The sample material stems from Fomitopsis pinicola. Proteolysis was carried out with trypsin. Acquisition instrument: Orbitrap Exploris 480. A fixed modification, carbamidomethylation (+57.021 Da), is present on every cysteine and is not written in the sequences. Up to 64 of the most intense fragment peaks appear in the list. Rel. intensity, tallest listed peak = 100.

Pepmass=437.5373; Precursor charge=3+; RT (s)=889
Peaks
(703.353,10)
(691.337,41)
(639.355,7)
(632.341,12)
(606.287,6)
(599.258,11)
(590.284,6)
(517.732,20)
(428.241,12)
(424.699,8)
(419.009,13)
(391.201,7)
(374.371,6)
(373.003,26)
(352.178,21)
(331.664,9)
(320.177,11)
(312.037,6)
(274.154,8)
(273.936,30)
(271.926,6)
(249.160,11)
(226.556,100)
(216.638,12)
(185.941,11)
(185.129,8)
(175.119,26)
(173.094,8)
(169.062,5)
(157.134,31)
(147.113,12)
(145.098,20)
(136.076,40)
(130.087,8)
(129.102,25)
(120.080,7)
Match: LYADADDDTRR 0.99
Calculated mass: 1309.5899 Da
Precursor mass error: +0.2 ppm
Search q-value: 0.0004
Observed mass: 1309.590 Da
Annotation: Y immonium (136.076), y1 (175.119), y3++ (216.638), a2 (249.160), y4++ (274.154), y5++ (331.664), y7++ (424.699), y9++ (517.732), y10++ (599.258)